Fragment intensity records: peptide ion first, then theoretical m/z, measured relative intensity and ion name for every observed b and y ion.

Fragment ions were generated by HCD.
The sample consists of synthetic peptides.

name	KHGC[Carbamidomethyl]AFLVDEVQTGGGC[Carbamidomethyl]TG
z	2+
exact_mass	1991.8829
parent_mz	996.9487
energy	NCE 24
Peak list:
266.161; 0.37 "b2"
337.118; 0.34 "y3"
451.161; 0.16 "y5"
483.213; 0.10 "b4"
508.182; 0.73 "y6"
554.250; 0.14 "b5"
609.230; 0.96 "y7"
692.838; 0.12 "b12++"
701.319; 0.40 "b6"
737.288; 0.78 "y8"
743.361; 0.22 "b13++"
771.872; 0.19 "b14++"
800.383; 0.41 "b15++"
814.403; 0.51 "b7"
828.894; 0.43 "b16++"
836.357; 0.30 "y9"
908.909; 0.98 "b17++"
913.471; 1.00 "b8"
959.433; 1.00 "b18++"
965.399; 0.17 "y10"
1028.498; 0.43 "b9"
1080.426; 0.27 "y11"
1157.541; 0.29 "b10"
1179.495; 0.12 "y12"
1256.609; 0.80 "b11"
1292.579; 0.14 "y13"
1384.668; 0.49 "b12"
1485.715; 0.17 "b13"
1542.737; 0.08 "b14"

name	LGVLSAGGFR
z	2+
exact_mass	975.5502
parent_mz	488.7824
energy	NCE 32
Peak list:
171.113; 0.17 "b2"
175.119; 0.05 "y1"
270.181; 0.37 "b3"
354.195; 0.01 "y7++"
379.209; 0.03 "y3"
383.265; 0.01 "b4"
436.230; 0.21 "y4"
507.267; 0.28 "y5"
594.299; 1.00 "y6"
707.383; 0.66 "y7"
806.452; 0.08 "y8"
863.473; 0.24 "y9"

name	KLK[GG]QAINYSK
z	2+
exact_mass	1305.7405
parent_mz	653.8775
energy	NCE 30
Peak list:
147.113; 0.49 "y1"
234.145; 1.00 "y2"
242.186; 0.17 "b2"
397.208; 0.46 "y3"
455.777; 0.18 "b7++"
484.324; 0.31 "b3"
511.251; 0.65 "y4"
533.288; 0.24 "y8++"
537.309; 0.15 "b8++"
580.825; 0.13 "b9++"
589.830; 0.24 "y9++"
612.383; 0.12 "b4"
624.335; 0.29 "y5"
683.420; 0.29 "b5"
695.372; 0.40 "y6"
796.504; 0.61 "b6"
823.431; 0.51 "y7"
910.547; 0.56 "b7"
1065.569; 0.60 "y8"
1073.610; 0.44 "b8"
1160.642; 0.29 "b9"
1178.653; 0.38 "y9"

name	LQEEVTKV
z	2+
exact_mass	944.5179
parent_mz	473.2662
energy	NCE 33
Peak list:
118.086; 0.35 "y1"
242.150; 0.84 "b2"
246.181; 0.74 "y2"
347.229; 0.74 "y3"
371.193; 0.13 "b3"
446.297; 0.25 "y4"
500.235; 0.09 "b4"
575.340; 0.33 "y5"
599.304; 0.04 "b5"
704.383; 1.00 "y6"
832.441; 0.35 "y7"

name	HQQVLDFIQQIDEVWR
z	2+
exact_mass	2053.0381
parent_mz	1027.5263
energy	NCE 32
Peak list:
175.119; 0.14 "y1"
266.125; 1.00 "b2"
361.198; 0.13 "y2"
394.183; 0.34 "b3"
460.267; 0.15 "y3"
493.252; 0.42 "b4"
589.309; 0.52 "y4"
606.336; 0.18 "b5"
704.336; 0.24 "y5"
721.363; 0.29 "b6"
817.420; 0.14 "y6"
868.431; 0.13 "b7"
945.479; 0.24 "y7"
981.515; 0.14 "b8"
1073.537; 0.41 "y8"
1109.574; 0.07 "b9"
1186.621; 0.29 "y9"
1237.632; 0.02 "b10"
1333.690; 0.62 "y10"
1350.716; 0.05 "b11"
1448.717; 0.61 "y11"
1465.743; 0.07 "b12"
1561.801; 0.61 "y12"
1594.786; 0.02 "b13"
1660.869; 0.38 "y13"
1693.854; 0.04 "b14"
1788.928; 0.47 "y14"
1916.986; 0.07 "y15"

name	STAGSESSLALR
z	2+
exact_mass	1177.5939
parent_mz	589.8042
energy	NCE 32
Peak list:
175.119; 0.12 "y1"
189.087; 0.25 "b2"
260.124; 0.02 "b3"
288.203; 0.07 "y2"
317.146; 0.07 "b4"
359.240; 0.13 "y3"
404.178; 0.01 "b5"
431.735; 0.01 "y8++"
472.324; 0.15 "y4"
495.764; 0.03 "y10++"
559.356; 0.31 "y5"
646.388; 0.68 "y6"
775.431; 0.37 "y7"
862.463; 0.36 "y8"
919.484; 1.00 "y9"
990.521; 0.86 "y10"

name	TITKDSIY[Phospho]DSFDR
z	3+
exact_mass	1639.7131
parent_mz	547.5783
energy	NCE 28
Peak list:
175.119; 0.12 "y1"
215.139; 0.17 "b2"
290.146; 0.06 "y2"
437.214; 0.12 "y3"
498.197; 0.02 "y7++"
524.246; 0.20 "y4"
639.273; 0.23 "y5"
646.341; 0.07 "b6"
663.274; 0.15 "y10++"
713.798; 1.00 "y11++"
770.340; 0.08 "y12++"
882.303; 0.31 "y6"
995.387; 0.05 "y7"
1082.419; 0.15 "y8"
1197.446; 0.26 "y9"